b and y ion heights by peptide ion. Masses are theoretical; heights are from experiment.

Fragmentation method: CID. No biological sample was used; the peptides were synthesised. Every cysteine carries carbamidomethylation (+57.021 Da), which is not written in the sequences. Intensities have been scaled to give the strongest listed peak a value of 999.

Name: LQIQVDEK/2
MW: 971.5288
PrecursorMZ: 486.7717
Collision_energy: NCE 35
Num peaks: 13
147.113 50 y1
242.150 430 b2
276.155 120 y2
355.234 100 b3
366.200 260 y6^2
391.182 70 y3
430.230 30 y7^2
582.361 50 b5
618.309 340 y5
697.388 130 b6
731.393 999 y6
826.430 30 b7
859.452 30 y7

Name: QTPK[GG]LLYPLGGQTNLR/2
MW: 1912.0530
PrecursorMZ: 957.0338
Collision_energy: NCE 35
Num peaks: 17
402.246 10 y3
503.294 30 y4
616.343 20 y11^2
631.352 10 y5
688.374 40 y6
745.395 120 y7
795.472 30 b6
842.481 999 y14^2
858.479 30 y8
869.978 10 b15^2
893.005 50 y15^2
955.532 40 y9
1118.595 430 y10
1168.672 10 b9
1231.679 170 y11
1344.763 90 y12
1683.954 20 y14

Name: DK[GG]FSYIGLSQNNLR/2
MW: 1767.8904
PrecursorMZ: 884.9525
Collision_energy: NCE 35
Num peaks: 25
288.203 10 y2
358.172 60 b2
402.246 30 y3
505.241 150 b3
516.289 90 y4
592.273 50 b4
627.312 20 b10^2
644.347 120 y5
731.379 579 y6
755.336 170 b5
827.439 80 y13^2
844.464 140 y7
868.420 500 b6
901.485 999 y8
925.441 50 b7
1014.569 390 y9
1038.526 240 b8
1125.557 50 b9
1177.632 160 y10
1253.616 40 b10
1264.664 250 y11
1367.659 20 b11
1411.733 190 y12
1481.702 10 b12
1594.786 30 b13

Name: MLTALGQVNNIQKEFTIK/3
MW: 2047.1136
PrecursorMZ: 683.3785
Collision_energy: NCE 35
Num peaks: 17
245.132 50 b2
346.180 30 b3
417.217 30 b4
530.301 70 b5
560.822 10 y9^2
587.322 20 b6
617.843 50 y10^2
667.377 60 y11^2
731.407 70 y12^2
759.917 769 y13^2
816.459 300 y14^2
851.978 200 y15^2
893.509 30 y7
894.969 20 b16^2
902.502 999 y16^2
951.511 20 b17^2
959.044 100 y17^2

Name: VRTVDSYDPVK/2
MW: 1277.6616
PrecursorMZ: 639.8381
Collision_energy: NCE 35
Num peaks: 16
246.181 20 y2
256.177 10 b2
343.234 410 y3
458.261 20 y4
468.725 20 b8^2
517.251 20 b9^2
571.320 270 b5
621.324 30 y5
658.352 10 b6
708.356 210 y6
821.415 30 b7
823.383 10 y7
936.442 999 b8
1023.499 30 y9
1033.495 10 b9
1132.563 140 b10